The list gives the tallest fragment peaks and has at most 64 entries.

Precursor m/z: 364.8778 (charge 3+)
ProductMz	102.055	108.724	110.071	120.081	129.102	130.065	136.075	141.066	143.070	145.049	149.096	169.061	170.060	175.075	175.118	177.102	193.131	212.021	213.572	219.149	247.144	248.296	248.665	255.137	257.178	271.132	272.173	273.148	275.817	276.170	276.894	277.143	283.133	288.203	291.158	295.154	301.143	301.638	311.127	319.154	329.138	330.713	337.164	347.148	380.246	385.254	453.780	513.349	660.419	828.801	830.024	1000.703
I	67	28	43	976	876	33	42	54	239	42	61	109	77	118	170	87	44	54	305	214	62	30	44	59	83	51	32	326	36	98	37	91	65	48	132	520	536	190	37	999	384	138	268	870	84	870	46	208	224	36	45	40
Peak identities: 102.055 a1 | 120.081 Imm-F | 169.061 b2-18 | 175.118 y1 | 193.131 y3^2+ | 248.665 y4-17^2+ | 257.178 y4^2+ | 288.203 y2 | 330.713 y5^2+ | 380.246 y6^2+ | 385.254 y3 | 453.780 y7^2+ | 513.349 y4 | 660.419 y5
Peptide call: EGFVFKPLR
Conf.: 0.99
Lower-ranked matches: -
Formula: C53H81N13O12; Explained intensity: 30%; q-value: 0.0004; Neutral mass: 1091.612 Da; Residues the ladder does not order: E1-G2

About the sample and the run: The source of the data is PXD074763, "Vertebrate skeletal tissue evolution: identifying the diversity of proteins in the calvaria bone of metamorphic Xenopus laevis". Sample from Xenopus laevis. The study characterises the protein composition of calvaria (frontoparietal) bone from metamorphic Xenopus laevis tadpoles, to compare variation between sister proteins produced by gene duplication. Bone matrix proteins were extracted sequentially with guanidine (E1) and then EDTA (E2) and analysed by shotgun proteomics. Sample details: material: calvaria bone (frontoparietal); time: stage NF60 (metamorphic tadpole). The digesting enzyme was trypsin. The instrument in this experiment was Q Exactive HF-X; ions were fragmented by HCD.